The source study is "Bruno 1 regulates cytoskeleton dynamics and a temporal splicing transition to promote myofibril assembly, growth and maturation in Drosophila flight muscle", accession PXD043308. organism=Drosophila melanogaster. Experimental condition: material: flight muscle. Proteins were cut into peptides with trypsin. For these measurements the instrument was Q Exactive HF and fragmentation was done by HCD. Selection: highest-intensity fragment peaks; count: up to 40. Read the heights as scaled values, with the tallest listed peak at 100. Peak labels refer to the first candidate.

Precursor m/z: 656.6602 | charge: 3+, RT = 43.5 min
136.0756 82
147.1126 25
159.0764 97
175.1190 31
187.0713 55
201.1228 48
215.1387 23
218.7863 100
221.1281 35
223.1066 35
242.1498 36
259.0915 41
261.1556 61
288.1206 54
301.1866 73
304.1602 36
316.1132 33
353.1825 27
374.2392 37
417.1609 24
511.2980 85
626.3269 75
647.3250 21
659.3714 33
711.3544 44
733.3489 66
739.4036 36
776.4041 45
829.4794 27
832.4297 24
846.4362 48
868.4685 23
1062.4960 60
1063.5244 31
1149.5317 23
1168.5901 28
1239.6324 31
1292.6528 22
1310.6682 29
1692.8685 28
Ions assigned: 147.1126 [y1], 261.1556 [y2], 374.2392 [y3], 511.2980 [y4], 1168.5901 [y9], 1239.6324 [y10], 1310.6682 [y11], 776.4041 [y13²⁺], 159.0764 [b2], 288.1206 [b3], 417.1609 [b4], 1292.6528 [y11-H2O], 647.3250 [y11-NH3²⁺], 711.3544 [y12-NH3²⁺], 316.1132 [GEE internal]
First choice: TGEELQAAEDK[Carboxymethyl]INHLNK, moderate, 70%